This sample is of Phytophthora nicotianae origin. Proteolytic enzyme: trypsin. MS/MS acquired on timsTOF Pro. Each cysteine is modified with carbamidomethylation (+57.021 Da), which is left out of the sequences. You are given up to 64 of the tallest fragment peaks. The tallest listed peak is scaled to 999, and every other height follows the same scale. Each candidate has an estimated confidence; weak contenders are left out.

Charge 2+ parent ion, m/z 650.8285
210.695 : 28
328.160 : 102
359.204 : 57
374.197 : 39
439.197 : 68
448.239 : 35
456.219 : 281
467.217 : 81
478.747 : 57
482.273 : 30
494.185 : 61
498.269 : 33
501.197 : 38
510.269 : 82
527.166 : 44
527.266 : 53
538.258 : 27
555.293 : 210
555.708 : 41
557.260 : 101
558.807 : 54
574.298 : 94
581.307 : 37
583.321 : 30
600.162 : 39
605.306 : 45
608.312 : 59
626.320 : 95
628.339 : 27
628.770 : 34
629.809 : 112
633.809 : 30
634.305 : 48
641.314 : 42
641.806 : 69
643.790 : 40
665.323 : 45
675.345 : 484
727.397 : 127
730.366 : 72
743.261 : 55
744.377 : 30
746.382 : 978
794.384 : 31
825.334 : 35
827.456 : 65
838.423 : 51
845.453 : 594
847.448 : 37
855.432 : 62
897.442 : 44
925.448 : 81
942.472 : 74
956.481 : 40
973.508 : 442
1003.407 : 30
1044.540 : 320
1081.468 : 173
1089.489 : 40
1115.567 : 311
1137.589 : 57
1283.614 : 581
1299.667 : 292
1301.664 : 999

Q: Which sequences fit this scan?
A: {"GGAAAQVATQSPSR": 0.99}

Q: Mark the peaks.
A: 746.38 (y7), 845.45 (y8), 675.35 (y6), 973.51 (y9), 1044.54 (y10), 1115.57 (y11), 456.22 (b6), 555.29 (b7), 328.16 (b5), 557.26 (y5-NH3), 626.32 (b8), 574.30 (y5), 925.45 (b11-NH3), 942.47 (b11), 439.20 (b6-NH3), 855.43 (b10), 608.31 (b8-H2O), 359.20 (y3), 478.75 (y9-NH3^2+), 956.48 (y9-NH3), 538.26 (b7-NH3)